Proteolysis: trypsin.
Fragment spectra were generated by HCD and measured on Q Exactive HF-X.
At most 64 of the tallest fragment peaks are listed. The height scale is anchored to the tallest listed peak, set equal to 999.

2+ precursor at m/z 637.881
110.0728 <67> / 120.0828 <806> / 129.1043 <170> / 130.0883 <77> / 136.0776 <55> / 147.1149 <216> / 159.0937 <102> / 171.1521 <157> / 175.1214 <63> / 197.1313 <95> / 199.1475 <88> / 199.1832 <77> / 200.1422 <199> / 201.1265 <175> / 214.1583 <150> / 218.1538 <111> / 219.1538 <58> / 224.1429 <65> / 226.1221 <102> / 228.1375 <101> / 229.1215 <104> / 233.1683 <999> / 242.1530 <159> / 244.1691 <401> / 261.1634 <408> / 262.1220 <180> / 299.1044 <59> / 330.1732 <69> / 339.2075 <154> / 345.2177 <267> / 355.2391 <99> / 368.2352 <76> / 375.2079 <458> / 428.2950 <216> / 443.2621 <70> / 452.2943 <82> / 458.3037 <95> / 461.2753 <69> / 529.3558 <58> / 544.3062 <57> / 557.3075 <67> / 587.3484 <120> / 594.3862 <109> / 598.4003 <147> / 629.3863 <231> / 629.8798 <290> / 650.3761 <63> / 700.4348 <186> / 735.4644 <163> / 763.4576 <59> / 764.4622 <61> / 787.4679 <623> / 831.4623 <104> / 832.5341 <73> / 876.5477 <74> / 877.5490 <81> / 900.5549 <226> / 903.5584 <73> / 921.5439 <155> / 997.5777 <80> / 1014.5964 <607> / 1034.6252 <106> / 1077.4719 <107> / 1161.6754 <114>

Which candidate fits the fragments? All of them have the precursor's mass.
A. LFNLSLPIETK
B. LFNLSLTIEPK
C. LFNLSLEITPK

Which one? C, LFNLSLEITPK. Number of matched b and y ions: 8 for A, 9 for B and 11 for C.

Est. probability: 0.99
Identified fragments: 147.11 [y(1)]; 244.17 [y(2)]; 345.22 [y(3)]; 458.30 [y(4)]; 587.35 [y(5)]; 700.43 [y(6)]; 787.47 [y(7)]; 900.55 [y(8)]; 1014.60 [y(9)]; 1161.68 [y(10)]; 261.16 [b(2)]; 375.21 [b(3)]; 129.10 [y(1)-H2O]; 130.09 [y(1)-NH3]; 997.58 [y(9)-NH3]; 233.17 [a(2)]; 200.14 [internal NL-CO]; 201.13 [internal LS]; 228.14 [internal NL]; 262.12 [internal FN]; 330.17 [internal SLE]; 120.08 [imm. F]